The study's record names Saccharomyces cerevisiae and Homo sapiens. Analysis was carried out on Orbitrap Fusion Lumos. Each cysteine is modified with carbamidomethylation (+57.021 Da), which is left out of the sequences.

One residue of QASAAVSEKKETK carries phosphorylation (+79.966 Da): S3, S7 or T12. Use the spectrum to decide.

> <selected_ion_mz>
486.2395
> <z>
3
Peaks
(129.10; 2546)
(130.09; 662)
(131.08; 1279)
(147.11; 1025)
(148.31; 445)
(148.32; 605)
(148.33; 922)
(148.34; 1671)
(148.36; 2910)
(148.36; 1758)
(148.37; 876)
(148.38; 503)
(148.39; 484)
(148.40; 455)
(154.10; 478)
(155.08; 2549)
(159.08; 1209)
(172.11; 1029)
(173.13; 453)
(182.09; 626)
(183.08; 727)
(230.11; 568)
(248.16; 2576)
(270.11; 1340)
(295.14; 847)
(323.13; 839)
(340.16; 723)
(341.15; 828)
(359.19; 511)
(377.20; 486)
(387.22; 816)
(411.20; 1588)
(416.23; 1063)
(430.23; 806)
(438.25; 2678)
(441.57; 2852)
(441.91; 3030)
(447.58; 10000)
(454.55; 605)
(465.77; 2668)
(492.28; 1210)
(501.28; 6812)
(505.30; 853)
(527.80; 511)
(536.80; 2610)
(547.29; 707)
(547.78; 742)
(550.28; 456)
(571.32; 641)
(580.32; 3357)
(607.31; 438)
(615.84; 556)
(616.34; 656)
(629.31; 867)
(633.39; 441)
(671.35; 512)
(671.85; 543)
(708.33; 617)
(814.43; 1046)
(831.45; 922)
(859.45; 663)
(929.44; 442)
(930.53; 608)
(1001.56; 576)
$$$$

The fragment evidence, y9²⁺ at 550.28 and y7 at 929.44, agrees with S7 but not with S3. y2 at 248.16, y3 at 377.20 and y4 at 505.30 will fit S7 but will not fit T12. S7 carries the modification: QASAAVS(+79.97)EKKETK.

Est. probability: 99%
Identified fragments:
501.28,y9-H3PO4²⁺
580.32,y11-H3PO4²⁺
465.77,y8-H3PO4²⁺
536.80,y10-H3PO4²⁺
248.16,y2
129.10,y1-H2O
411.20,b5-H2O
270.11,b3-NH3
131.08,int AS-CO
159.08,int AS
416.23,y7-H3PO4²⁺
172.11,a2
147.11,y1
831.45,y7-H3PO4
629.31,y11²⁺
505.30,y4
341.15,b4-NH3
183.08,b2-NH3
340.16,b4-H2O
130.09,y1-NH3
616.34,y12-H3PO4²⁺ isotope
182.09,b2-H2O
930.53,y8-H3PO4
1001.56,y9-H3PO4
230.11,int ASA
615.84,y12-H3PO4²⁺
359.19,y3-H2O
377.20,y3
550.28,y9²⁺
929.44,y7
633.39,y5